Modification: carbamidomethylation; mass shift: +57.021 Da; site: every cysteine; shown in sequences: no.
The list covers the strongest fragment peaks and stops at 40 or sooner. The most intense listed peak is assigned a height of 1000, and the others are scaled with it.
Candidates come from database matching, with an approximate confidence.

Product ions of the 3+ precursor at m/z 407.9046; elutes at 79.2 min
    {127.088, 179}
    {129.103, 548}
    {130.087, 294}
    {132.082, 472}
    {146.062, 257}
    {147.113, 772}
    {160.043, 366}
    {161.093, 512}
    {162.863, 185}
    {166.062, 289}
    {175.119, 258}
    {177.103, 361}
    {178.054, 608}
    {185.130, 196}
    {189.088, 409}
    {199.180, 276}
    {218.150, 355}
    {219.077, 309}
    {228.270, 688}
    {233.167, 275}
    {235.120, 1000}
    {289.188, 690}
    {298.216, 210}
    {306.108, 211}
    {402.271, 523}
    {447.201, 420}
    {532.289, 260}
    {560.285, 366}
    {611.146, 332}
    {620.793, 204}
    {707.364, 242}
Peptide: PHPDIFLIAAK (0.99)
PTMs: none
Formula: C59H92N14O14
Theoretical neutral mass: 1220.6917 Da
Precursor mass error: +0.2 ppm
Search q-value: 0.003
Neutral mass: 1220.692 Da
Assignments: 235.120: b2, 147.113: y1, 289.188: y3, 129.103: y1-H2O, 402.271: y4, 447.201: b4, 560.285: b5, 218.150: y2, 130.087: y1-NH3, 532.289: a5, 298.216: LIA internal

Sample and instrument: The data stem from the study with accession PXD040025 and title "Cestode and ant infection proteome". The sample is from Temnothorax nylanderi. The digest was prepared with trypsin. MS2 spectra: HCD, acquired on Q Exactive HF.